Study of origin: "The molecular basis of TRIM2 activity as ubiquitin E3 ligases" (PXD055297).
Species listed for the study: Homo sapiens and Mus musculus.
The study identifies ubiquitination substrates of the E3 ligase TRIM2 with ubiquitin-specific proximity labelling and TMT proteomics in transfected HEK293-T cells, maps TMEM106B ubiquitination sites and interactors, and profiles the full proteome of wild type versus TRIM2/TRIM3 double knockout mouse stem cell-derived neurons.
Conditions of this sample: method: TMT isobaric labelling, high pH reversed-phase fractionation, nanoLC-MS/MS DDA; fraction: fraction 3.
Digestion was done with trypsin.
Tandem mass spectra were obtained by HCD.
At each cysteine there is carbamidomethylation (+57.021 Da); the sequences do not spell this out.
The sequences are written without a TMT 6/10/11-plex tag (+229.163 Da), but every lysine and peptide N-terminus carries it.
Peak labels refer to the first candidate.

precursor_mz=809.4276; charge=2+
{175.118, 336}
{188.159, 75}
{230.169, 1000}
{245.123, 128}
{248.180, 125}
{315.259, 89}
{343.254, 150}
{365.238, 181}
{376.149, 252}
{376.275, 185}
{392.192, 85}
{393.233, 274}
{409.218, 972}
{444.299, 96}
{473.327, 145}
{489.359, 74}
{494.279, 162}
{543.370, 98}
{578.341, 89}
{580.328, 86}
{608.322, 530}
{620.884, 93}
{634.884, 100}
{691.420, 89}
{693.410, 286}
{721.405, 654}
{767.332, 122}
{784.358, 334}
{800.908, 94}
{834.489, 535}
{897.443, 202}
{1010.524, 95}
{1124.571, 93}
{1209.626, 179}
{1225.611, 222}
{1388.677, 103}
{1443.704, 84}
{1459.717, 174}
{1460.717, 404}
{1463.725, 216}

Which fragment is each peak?
175.118 y1 +R; 409.218 y3 +FS; 784.358 y6 +PYD; 897.443 y7 +L; 1010.524 y8 +I; 1124.571 y9 +N; 1225.611 y10 +T; 393.233 b1 +Y; 494.279 b2 +T; 608.322 b3 +N; 721.405 b4 +I; 834.489 b5 +L; 1209.626 b8 +PYD; 245.123 y2-NH3; 392.192 y3-NH3; 767.332 y6-NH3; 365.238 a1; 580.328 a3; 693.410 a4; 800.908 parent-NH3^2+; 376.149 PYD internal; 230.169 whole tag

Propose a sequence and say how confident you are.
YTNILPYDFSR, 0.99

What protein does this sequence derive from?
Receptor-type tyrosine-protein phosphatase O (PTPRO, Q16827, Homo sapiens), residues 968 to 978 (other genes whose proteins hold it: 2).

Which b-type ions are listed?
b1, b2, b3, b4, b5 and b8.